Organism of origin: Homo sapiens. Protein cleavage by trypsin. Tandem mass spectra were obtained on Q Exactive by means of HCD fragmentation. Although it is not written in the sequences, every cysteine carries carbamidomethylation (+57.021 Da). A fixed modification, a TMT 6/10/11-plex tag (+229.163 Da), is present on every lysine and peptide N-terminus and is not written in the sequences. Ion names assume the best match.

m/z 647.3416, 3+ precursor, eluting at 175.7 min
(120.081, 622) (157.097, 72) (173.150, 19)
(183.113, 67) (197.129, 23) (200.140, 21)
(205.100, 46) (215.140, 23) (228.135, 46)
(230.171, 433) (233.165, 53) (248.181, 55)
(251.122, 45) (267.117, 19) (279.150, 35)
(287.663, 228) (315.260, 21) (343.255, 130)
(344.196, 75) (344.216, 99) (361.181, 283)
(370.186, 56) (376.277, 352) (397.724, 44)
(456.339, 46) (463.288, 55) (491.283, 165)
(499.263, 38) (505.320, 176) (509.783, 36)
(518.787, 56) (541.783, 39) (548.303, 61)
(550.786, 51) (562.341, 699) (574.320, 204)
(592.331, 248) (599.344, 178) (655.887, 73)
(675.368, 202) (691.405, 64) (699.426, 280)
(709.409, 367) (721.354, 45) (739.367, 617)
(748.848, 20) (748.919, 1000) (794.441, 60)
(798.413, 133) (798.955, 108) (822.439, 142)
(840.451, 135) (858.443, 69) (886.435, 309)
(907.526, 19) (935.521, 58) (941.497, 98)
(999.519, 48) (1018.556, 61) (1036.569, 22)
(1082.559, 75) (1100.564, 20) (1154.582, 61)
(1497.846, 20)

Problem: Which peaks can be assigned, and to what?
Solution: 376.277 is y1; 505.320 is y2; 562.341 is y3; 709.409 is y4; 840.451 is y5; 941.497 is y6; 344.216 is b1; 491.283 is b2; 592.331 is b3; 739.367 is b4; 886.435 is b5; 999.519 is b6; 1100.564 is b7; 691.405 is y4-18; 822.439 is y5-18; 1036.569 is y7-18; 518.787 is y7-18(2+); 574.320 is b3-18; 675.368 is b4-64; 721.354 is b4-18; 935.521 is b6-64; 1082.559 is b7-18; 463.288 is a2; 858.443 is a5; 197.129 is internal LT-18; 215.140 is internal LT; 120.081 is immonium F; 230.171 is cleaved tag

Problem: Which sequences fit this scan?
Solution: NFTM[Oxidation]FLTMFGEK
Reliability: secure, 99%

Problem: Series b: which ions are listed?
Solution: b1, b2, b3, b4, b5, b6 and b7.

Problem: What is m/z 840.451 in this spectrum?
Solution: m/z 840.451 is identified as y5, representing the last 5 residues (MFGEK), charge 1+.

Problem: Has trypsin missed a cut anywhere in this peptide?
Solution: It has none.

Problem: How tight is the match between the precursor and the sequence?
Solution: Calculated m/z: 647.3403; error: +2.1 ppm.